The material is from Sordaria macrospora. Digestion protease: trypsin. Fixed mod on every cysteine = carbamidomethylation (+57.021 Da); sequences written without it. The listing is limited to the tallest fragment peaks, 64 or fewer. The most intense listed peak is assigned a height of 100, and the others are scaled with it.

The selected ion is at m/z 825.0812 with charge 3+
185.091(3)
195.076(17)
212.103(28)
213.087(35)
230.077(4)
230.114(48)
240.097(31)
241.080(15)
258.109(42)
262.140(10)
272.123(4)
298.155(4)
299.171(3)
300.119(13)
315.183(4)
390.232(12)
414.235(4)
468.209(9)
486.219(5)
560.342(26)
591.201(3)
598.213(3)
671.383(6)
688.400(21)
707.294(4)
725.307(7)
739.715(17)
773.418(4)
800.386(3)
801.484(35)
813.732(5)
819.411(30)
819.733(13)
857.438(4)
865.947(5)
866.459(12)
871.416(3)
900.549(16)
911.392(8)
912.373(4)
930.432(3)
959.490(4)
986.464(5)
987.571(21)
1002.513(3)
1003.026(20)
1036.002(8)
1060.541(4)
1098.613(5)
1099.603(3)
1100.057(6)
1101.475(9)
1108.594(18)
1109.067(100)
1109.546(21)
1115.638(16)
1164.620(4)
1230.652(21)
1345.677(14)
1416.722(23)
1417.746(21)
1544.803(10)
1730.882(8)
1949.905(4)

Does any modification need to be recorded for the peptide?
Negative.

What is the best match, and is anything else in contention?
QEPDSSVWKADDQSVIQGLKDK [very high]

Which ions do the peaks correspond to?
185.091	int PD-CO
213.087	int PD
230.114	a(2)
240.097	b(2)-H2O
241.080	b(2)-NH3
258.109	b(2)
262.140	y(2)
299.171	int IQG
300.119	int PDS
390.232	y(3)
414.235	int GLKD
486.219	int PDSSV
560.342	y(5)
671.383	y(6)-NH3
688.400	y(6)
725.307	b(7)-H2O
801.484	y(7)
819.411	parent-NH3³⁺
857.438	y(15)-NH3²⁺
865.947	y(15)²⁺
900.549	y(8)
911.392	b(8)-H2O
912.373	b(8)-NH3
987.571	y(9)
1002.513	y(18)²⁺
1098.613	y(10)-NH3
1100.057	y(20)-NH3²⁺
1115.638	y(10)
1230.652	y(11)
1345.677	y(12)
1416.722	y(13)
1544.803	y(14)
1730.882	y(15)